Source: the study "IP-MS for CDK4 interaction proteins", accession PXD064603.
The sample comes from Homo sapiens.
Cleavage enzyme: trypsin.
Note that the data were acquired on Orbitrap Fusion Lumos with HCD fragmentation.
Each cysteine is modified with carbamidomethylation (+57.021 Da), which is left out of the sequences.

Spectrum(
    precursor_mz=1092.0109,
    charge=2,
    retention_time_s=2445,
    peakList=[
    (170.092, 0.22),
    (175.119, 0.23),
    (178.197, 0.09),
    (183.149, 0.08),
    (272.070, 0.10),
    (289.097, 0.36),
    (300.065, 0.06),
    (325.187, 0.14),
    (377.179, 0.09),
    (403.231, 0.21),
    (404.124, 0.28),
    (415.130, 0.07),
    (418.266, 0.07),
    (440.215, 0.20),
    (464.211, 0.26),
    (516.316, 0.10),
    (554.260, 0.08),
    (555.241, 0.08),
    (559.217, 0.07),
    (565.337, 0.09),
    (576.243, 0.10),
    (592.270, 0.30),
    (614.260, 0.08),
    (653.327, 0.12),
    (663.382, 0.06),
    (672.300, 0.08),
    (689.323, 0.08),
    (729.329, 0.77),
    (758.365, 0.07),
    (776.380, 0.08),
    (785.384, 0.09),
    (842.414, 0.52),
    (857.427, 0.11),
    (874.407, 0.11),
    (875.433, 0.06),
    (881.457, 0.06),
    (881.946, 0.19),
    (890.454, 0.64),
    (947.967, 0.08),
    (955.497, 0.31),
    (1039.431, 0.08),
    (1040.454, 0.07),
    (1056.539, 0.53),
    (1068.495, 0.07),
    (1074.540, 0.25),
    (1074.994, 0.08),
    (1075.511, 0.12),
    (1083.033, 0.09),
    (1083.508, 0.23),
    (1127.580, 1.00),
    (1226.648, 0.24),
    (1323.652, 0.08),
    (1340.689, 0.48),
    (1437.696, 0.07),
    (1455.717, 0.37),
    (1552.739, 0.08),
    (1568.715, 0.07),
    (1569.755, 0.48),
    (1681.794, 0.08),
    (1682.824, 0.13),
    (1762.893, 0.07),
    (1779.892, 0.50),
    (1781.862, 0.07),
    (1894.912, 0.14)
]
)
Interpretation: (carb)-NMDPLNDNVATLLHQSSDR
Match confidence: 50%
Precursor neutral mass: 2182.007 Da
Peaks accounted for: y1 at 175.12; y3 at 377.18; y4 at 464.21; y5 at 592.27; y6 at 729.33; y7 at 842.41; y8 at 955.50; y9 at 1056.54; y10 at 1127.58; y11 at 1226.65; y12 at 1340.69; y13 at 1455.72; y14 at 1569.76; y14 2+ at 785.38; y15 at 1682.82; y16 at 1779.89; y16 2+ at 890.45; y17 at 1894.91; y17 2+ at 947.97; b2 at 289.10; b3 at 404.12; b5 at 614.26; y12-NH3 at 1323.65; y14-NH3 at 1552.74; y14-H2O 2+ at 776.38; y16-NH3 at 1762.89; y16-H2O 2+ at 881.46; y16-NH3 2+ at 881.95; b2-NH3 at 272.07; precursor-NH3 2+ at 1083.51; int. PLN at 325.19; int. DPLN at 440.22; int. PLNDN at 554.26; int. PLNDNV at 653.33